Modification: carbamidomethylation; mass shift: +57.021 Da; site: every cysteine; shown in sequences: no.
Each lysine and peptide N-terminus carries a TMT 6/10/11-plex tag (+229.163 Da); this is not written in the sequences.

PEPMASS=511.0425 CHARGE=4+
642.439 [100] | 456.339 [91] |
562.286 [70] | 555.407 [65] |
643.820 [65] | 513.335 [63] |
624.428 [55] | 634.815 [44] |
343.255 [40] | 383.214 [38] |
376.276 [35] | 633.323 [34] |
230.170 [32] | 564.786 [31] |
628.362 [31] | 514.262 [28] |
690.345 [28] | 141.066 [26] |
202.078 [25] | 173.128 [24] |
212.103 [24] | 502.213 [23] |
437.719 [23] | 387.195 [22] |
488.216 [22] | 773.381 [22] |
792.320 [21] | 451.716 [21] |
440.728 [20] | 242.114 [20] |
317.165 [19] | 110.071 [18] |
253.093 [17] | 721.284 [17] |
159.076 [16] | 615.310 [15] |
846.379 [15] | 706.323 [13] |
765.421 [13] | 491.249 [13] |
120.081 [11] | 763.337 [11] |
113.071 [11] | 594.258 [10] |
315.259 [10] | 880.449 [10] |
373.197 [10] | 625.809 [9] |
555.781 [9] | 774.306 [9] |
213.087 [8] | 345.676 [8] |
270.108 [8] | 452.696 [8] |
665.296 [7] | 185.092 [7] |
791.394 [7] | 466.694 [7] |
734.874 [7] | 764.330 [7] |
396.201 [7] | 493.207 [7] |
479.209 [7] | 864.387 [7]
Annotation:
* 376.28 = y1+
* 513.34 = y2+
* 628.36 = y3+
* 765.42 = y4+
* 383.21 = y4++
* 880.45 = y5+
* 440.73 = y5++
* 514.26 = y6++
* 564.79 = y7++
* 615.31 = y8++
* 643.82 = y9++
* 343.26 = b1+
* 456.34 = b2+
* 555.41 = b3+
* 642.44 = b4+
* 555.78 = y7-H2O++
* 634.82 = y9-H2O++
* 734.87 = y11-H2O++
* 624.43 = b4-H2O+
* 315.26 = a1+
* 141.07 = int GT-H2O
* 159.08 = int GT
* 253.09 = int DH
* 110.07 = immonium H
* 120.08 = immonium F
* 230.17 = tag ion
Leading candidate: ILVSIGTTFDHDHK
Confidence: 99%
Competing matches: nothing close
Mods: only the fixed ones; Elemental formula: C87[13C]8H151N21[15N]2O26; Explained intensity: 59%; Measured neutral mass: 2040.141 Da

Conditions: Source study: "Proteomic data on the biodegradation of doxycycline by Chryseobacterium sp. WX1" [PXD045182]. The specimen is from Chryseobacterium sp. P567. The protease used was trypsin. Tandem mass spectra were obtained on Orbitrap Exploris 480 by means of HCD fragmentation.